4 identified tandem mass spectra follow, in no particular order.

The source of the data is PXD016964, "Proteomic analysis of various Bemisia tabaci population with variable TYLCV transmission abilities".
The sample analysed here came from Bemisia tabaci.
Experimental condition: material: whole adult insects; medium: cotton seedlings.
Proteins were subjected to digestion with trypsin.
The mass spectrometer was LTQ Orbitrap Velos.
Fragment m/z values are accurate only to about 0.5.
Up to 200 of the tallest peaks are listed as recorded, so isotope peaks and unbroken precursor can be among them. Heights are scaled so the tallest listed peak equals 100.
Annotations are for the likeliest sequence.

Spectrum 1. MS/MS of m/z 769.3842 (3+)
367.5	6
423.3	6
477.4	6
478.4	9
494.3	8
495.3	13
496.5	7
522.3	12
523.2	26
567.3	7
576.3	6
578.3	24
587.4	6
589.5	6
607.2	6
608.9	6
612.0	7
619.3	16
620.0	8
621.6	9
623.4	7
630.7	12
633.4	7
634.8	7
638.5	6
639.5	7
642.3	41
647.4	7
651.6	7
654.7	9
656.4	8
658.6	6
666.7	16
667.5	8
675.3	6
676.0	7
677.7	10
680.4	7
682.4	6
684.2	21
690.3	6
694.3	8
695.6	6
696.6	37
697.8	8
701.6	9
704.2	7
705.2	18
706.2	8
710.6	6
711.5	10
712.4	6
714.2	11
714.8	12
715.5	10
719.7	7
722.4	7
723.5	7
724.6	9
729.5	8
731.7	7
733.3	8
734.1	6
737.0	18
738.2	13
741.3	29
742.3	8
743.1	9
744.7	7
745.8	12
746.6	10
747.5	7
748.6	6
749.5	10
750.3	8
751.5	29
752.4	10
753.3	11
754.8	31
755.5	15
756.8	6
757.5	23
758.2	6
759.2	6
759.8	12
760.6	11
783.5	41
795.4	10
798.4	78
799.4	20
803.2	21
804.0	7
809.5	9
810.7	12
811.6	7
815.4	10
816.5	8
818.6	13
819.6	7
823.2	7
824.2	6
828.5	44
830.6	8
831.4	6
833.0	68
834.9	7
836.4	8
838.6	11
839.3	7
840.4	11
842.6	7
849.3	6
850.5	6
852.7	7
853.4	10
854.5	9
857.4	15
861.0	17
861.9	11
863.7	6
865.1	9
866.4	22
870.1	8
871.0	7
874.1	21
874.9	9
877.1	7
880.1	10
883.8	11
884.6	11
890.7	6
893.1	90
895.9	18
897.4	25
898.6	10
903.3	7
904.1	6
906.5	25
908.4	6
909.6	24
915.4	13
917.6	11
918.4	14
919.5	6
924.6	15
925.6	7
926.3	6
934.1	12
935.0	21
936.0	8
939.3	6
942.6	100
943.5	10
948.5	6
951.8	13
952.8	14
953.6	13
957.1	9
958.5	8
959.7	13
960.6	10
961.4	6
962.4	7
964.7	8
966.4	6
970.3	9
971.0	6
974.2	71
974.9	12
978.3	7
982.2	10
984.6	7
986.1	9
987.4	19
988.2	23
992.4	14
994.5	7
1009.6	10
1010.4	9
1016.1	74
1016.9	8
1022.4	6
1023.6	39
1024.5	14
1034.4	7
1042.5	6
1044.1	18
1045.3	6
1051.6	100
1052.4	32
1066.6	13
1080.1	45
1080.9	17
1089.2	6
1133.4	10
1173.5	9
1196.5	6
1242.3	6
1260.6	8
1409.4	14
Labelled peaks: 495.3 -> y4 or a6, 523.2 -> b6, 642.3 -> y5, 696.6 -> b14-18(2+), 741.3 -> y6, 742.3 -> y6+i, 751.5 -> b8, 752.4 -> b8+i, 754.8 -> b15(2+), 783.5 -> b16(2+), 798.4 -> y7, 799.4 -> y7+i, 833.0 -> b17(2+), 834.9 -> y15(2+), 897.4 -> y8, 898.6 -> y8+i, 906.5 -> b18(2+), 1133.4 -> y10, 1260.6 -> b13
Ranked matches:
1) APAIGIDLGTTYSC[+45.9877]VGVFQYGK (confidence 0.90)
Modified residues: methylthio (MMTS) blocking on C14 | Elemental formula: C104H160N24O31S2 | Explained intensity: 19% | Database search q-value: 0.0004 | Residues the ladder does not order: A1-I6, G9-Y12, Q19-K22

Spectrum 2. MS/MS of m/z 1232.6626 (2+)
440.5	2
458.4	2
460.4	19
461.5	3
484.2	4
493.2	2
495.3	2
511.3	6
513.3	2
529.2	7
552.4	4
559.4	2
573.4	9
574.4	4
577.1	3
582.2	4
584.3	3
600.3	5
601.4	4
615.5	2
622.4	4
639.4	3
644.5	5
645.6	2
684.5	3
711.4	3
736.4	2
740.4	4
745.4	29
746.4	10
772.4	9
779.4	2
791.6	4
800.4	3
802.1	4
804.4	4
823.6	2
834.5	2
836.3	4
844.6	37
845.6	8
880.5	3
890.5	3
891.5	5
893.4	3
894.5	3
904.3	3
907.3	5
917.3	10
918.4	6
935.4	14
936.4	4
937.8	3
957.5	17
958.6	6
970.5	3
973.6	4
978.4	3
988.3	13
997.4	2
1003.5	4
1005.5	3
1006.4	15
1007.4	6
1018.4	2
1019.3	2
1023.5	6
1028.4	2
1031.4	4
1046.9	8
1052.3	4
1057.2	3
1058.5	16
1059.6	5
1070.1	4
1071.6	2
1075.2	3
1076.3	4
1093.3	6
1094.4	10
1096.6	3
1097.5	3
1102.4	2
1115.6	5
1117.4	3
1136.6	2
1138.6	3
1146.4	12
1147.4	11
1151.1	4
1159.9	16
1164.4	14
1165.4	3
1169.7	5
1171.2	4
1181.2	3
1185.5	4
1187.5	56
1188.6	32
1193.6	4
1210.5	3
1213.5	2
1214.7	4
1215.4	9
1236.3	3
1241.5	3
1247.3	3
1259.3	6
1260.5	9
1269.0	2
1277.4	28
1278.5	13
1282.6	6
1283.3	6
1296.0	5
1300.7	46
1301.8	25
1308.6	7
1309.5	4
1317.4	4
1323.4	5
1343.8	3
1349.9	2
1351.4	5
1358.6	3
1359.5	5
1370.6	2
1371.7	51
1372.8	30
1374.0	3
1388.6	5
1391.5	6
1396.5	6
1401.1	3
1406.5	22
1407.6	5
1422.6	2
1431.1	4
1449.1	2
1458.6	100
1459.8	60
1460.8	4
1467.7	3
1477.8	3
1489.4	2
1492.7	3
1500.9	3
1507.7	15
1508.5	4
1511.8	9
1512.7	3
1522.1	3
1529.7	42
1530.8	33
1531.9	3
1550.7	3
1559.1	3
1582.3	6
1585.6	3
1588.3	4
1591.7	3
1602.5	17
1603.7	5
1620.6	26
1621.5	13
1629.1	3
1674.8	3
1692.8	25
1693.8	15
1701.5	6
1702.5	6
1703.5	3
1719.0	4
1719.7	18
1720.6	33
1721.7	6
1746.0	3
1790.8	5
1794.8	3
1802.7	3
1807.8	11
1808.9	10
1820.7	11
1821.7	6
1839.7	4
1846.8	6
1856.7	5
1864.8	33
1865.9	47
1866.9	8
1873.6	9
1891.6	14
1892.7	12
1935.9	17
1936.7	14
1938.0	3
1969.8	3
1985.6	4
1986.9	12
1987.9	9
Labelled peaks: 573.4 -> y5, 574.4 -> y5+i, 745.4 -> y7, 746.4 -> y7+i, 772.4 -> b9, 844.6 -> y8, 845.6 -> y8+i, 907.3 -> a10, 917.3 -> b10-18, 918.4 -> b10-18+i, 935.4 -> b10, 936.4 -> b10+i, 957.5 -> y9, 958.6 -> y9+i, 978.4 -> a11, 988.3 -> b11-18, 1006.4 -> b11, 1007.4 -> b11+i, 1058.5 -> y10, 1059.6 -> y10+i, 1093.3 -> b12, 1146.4 -> b13-18, 1147.4 -> b13-18+i, 1164.4 -> b13, 1165.4 -> b13+i, 1187.5 -> y11, 1188.6 -> y11+i, 1277.4 -> b14, 1278.5 -> b14+i, 1282.6 -> y12-18, 1300.7 -> y12, 1301.8 -> y12+i, 1371.7 -> y13, 1372.8 -> y13+i, 1406.5 -> b15, 1407.6 -> b15+i, 1458.6 -> y14, 1459.8 -> y14+i, 1529.7 -> y15, 1530.8 -> y15+i, 1620.6 -> b17, 1621.5 -> b17+i, 1674.8 -> y16-18, 1692.8 -> y16, 1693.8 -> y16+i, 1719.7 -> b18, 1790.8 -> y17-17, 1802.7 -> b19-18, 1807.8 -> y17, 1808.9 -> y17+i, 1820.7 -> b19, 1821.7 -> b19+i, 1846.8 -> y18-18, 1864.8 -> y18, 1865.9 -> y18+i, 1935.9 -> y19, 1936.7 -> y19+i, 1986.9 -> b21-18, 1987.9 -> b21-18+i
Ranked matches:
1) AVTDAAAGDYASAIETLVTAISLIK (confidence 0.99)
Modified residues: none | Elemental formula: C109H182N26O38 | Explained intensity: 63% | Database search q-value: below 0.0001 | Residues the ladder does not order: A1-A6, I21-K25

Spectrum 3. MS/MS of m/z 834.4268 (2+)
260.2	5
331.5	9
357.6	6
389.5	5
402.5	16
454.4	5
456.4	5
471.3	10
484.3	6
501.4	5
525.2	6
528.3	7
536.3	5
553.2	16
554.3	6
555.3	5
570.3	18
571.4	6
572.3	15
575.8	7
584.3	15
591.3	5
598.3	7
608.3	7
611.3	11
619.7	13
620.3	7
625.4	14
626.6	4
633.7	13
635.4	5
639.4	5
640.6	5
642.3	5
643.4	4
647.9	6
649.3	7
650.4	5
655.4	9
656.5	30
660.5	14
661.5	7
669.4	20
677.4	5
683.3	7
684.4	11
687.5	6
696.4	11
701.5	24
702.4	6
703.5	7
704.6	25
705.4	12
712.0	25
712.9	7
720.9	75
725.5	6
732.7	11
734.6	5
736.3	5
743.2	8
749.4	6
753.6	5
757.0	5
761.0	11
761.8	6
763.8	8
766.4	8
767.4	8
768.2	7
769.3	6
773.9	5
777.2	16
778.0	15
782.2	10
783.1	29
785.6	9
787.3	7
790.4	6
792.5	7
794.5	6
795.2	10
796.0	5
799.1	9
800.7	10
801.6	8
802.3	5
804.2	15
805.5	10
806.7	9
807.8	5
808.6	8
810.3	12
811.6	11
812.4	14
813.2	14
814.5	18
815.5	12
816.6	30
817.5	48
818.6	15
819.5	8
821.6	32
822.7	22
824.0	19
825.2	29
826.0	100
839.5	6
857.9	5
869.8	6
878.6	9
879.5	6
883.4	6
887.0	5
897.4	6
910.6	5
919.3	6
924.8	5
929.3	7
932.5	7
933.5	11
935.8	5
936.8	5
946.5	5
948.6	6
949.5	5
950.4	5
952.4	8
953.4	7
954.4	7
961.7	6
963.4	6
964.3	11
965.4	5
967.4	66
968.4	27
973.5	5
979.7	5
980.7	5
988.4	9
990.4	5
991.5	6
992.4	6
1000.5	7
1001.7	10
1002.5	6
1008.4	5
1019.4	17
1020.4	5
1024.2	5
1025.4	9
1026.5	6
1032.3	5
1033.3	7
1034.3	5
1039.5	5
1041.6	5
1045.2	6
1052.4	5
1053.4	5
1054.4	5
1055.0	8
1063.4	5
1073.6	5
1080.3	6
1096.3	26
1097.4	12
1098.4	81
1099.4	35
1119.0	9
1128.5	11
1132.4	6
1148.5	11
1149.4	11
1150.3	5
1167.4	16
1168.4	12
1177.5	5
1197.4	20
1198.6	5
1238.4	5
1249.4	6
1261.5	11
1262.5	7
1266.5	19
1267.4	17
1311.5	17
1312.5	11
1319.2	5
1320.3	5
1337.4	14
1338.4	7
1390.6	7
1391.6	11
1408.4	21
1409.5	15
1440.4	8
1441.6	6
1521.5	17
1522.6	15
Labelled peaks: 471.3 -> b4, 553.2 -> b5-17, 570.3 -> b5, 571.4 -> b5+i, 572.3 -> y6, 656.5 -> y12(2+), 684.4 -> y7-17 or b6-17, 701.5 -> y7 or b6, 720.9 -> y13(2+), 825.2 -> prec-18(2+), 967.4 -> y9, 968.4 -> y9+i, 1096.3 -> b9, 1097.4 -> b9+i, 1098.4 -> y10, 1099.4 -> y10+i, 1149.4 -> b10-18, 1167.4 -> b10, 1168.4 -> b10+i, 1197.4 -> y11, 1198.6 -> y11+i, 1266.5 -> b11, 1267.4 -> b11+i, 1311.5 -> y12, 1312.5 -> y12+i, 1337.4 -> b12, 1338.4 -> b12+i, 1390.6 -> b13-18, 1391.6 -> b13-17, 1408.4 -> b13, 1409.5 -> b13+i, 1521.5 -> b14, 1522.6 -> b14+i
Ranked matches:
1) NLENVMHEEAVAALK (confidence 0.99)
Modified residues: none | Elemental formula: C71H118N20O24S | Explained intensity: 32% | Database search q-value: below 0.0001 | Residues the ladder does not order: N1-L2, H7-E9

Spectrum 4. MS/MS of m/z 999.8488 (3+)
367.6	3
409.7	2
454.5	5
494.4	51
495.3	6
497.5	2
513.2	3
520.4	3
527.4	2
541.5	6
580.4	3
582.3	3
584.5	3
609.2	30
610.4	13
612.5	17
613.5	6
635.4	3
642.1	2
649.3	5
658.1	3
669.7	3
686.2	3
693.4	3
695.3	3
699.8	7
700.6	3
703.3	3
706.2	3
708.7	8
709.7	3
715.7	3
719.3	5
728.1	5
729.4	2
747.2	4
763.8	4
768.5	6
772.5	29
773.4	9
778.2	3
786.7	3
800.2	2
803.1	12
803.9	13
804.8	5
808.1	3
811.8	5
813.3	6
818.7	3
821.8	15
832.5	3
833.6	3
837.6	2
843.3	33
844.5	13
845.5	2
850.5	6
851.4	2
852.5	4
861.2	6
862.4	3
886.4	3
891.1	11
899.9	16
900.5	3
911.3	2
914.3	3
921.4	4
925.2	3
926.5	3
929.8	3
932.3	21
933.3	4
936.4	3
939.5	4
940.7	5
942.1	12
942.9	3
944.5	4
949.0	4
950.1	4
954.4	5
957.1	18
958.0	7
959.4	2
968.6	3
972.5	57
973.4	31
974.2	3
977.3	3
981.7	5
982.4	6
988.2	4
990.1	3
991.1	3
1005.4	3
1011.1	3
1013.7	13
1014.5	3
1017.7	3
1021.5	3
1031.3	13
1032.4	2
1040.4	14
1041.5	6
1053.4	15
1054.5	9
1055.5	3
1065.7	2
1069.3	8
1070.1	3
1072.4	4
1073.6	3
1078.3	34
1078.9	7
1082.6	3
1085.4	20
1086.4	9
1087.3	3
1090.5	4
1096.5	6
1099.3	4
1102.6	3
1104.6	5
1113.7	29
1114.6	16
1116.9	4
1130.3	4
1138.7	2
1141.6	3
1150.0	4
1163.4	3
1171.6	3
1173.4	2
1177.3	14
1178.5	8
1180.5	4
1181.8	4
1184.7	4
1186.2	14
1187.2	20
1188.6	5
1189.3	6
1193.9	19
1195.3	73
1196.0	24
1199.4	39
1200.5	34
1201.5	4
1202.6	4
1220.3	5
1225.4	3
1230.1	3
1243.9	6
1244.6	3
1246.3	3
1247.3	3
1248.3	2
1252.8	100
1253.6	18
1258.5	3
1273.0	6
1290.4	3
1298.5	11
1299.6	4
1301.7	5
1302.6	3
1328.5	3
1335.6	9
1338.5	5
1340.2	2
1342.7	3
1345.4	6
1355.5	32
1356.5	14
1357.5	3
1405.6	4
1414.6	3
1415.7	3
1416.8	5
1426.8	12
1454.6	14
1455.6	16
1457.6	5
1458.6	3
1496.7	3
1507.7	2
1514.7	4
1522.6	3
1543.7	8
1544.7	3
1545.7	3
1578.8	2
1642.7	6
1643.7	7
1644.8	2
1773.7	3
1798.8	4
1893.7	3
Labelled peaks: 494.4 -> y4, 495.3 -> y4+i, 609.2 -> y5, 610.4 -> y5+i, 612.5 -> b6, 613.5 -> b6+i, 772.5 -> b15(2+) or y6, 821.8 -> b16(2+), 843.3 -> y7, 844.5 -> y7+i, 891.1 -> b18-18(2+), 899.9 -> b18(2+), 957.1 -> b19(2+), 972.5 -> y8, 973.4 -> y8+i, 1013.7 -> b20(2+), 1053.4 -> b11, 1054.5 -> b11+i, 1069.3 -> b21-18(2+), 1078.3 -> b21(2+), 1085.4 -> y9, 1086.4 -> y9+i, 1113.7 -> b22(2+), 1186.2 -> b23-18(2+), 1193.9 -> y22(2+), 1195.3 -> b23(2+), 1199.4 -> y10, 1200.5 -> y10+i, 1252.8 -> b24(2+), 1298.5 -> y11, 1299.6 -> y11+i, 1335.6 -> b26-18(2+), 1355.5 -> y12, 1356.5 -> y12+i, 1454.6 -> y13, 1455.6 -> y13+i, 1543.7 -> b15, 1544.7 -> b15+i
Ranked matches:
1) KVIISAPSADAPM[+15.9949]FVVGVNLEAYDPSYK (confidence 0.99)
Modified residues: oxidation on M13 | Elemental formula: C137H213N31O42S | Explained intensity: 54% | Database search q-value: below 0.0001 | Residues the ladder does not order: K1-A6, P7-A11, P12-V15, P25-K28